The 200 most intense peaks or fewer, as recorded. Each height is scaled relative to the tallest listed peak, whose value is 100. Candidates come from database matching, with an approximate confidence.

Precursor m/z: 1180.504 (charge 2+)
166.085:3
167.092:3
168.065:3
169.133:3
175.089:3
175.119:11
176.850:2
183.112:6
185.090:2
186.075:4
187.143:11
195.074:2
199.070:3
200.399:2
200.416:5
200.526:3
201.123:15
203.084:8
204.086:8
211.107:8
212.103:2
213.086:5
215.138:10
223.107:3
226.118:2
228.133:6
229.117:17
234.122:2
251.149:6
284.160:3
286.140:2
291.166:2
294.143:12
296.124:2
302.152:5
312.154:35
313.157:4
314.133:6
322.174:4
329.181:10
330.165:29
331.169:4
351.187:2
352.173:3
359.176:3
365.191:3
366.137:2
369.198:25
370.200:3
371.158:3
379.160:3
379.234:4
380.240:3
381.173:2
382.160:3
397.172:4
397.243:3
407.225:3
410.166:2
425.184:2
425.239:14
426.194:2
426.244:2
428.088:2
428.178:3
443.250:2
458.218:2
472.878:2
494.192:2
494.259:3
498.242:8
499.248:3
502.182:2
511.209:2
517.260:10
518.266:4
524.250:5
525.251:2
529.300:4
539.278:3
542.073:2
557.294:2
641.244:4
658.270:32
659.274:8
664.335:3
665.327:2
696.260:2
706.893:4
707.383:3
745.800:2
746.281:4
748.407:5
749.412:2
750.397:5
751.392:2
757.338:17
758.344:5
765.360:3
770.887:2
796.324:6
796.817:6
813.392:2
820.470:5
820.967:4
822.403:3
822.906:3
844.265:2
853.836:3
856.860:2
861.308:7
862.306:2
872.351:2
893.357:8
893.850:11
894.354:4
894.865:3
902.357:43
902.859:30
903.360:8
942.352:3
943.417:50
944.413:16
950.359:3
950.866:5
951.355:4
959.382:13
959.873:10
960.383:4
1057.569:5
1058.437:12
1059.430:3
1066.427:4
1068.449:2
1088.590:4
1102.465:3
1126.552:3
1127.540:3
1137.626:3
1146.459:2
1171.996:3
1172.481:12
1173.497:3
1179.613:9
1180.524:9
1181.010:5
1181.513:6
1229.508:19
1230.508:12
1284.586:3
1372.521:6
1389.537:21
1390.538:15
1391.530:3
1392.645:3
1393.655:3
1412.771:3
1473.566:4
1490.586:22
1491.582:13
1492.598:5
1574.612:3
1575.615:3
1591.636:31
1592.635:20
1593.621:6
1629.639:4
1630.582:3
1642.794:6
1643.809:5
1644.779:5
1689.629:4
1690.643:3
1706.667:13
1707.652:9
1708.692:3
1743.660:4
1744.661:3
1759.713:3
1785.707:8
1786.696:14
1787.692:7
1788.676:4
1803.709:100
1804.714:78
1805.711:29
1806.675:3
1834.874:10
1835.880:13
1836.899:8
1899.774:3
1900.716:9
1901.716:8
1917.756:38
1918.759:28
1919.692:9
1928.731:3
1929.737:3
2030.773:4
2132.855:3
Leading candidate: EVTINPDTTC(cam)GNDWVC(cam)EH(cam)R (90%)
Calculated monoisotopic mass: 2358.9957 Da
Bonds covered: 17 of 18
Measured neutral mass: 2358.993 Da
Peak labels:
1803.709 → y14
1804.714 → y14 13C
943.417 → y6
902.357 → y14^2+
1917.756 → y15
312.154 → b3-18
658.270 → y4
1591.636 → y12
902.859 → y14^2+ 13C
1805.711 → y14 13C2
330.165 → b3
1918.759 → y15 13C
369.198 → y2
1490.586 → y11
1389.537 → y10
1592.635 → y12 13C
1229.508 → y9
757.338 → y5
229.117 → b2
944.413 → y6 13C
1390.538 → y10 13C
201.123 → a2
425.239 → b4-18
1786.696 → y14-17
1706.667 → y13
1491.582 → y11 13C
959.382 → y15^2+
1230.508 → y9 13C
1172.481 → y8
1058.437 → y7
175.119 → y1
893.850 → y14-17^2+
187.143 → internal TI-28
329.181 → internal TIN
215.138 → internal TI
1900.716 → y15-17
903.360 → y14^2+ 13C2
1785.707 → y14-18
498.242 → y3
893.357 → y14-18^2+
659.274 → y4 13C
1901.716 → y15-17 13C
211.107 → b2-18
1787.692 → y14-17 13C
1372.521 → y10-17
796.324 → y12^2+
314.133 → internal PDT
228.133 → internal IN
950.866 → y15-17^2+
758.344 → y5 13C
1492.598 → y11 13C2
213.086 → internal PD
1473.566 → y11-17
529.300 → a5
313.157 → b3-18 13C
894.354 → y14-17^2+ 13C
331.169 → b3 13C
641.244 → y4-17
1689.629 → y13-17
1171.996 → precursor-17^2+
539.278 → b5-18
853.836 → y13^2+
1575.615 → y12-17 13C
428.178 → internal NPDT
1690.643 → y13-17 13C
370.200 → y2 13C
1391.530 → y10 13C2
1574.612 → y12-17
499.248 → y3 13C
352.173 → y2-17
443.250 → b4
212.103 → internal NP
745.800 → y11^2+
296.124 → internal PDT-18
426.244 → b4-18 13C
557.294 → b5
351.187 → y2-18
185.090 → internal PD-28

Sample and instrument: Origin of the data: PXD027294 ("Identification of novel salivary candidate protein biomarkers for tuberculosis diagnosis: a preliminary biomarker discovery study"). The biological source of the sample is Homo sapiens. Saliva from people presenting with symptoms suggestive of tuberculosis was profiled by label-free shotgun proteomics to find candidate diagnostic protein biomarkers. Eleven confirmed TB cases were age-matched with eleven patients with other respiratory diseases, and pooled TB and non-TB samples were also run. Conditions of this sample: material: saliva. The peptides result from digestion with trypsin. Mass spectrometer: Q Exactive. Fragmentation method: HCD.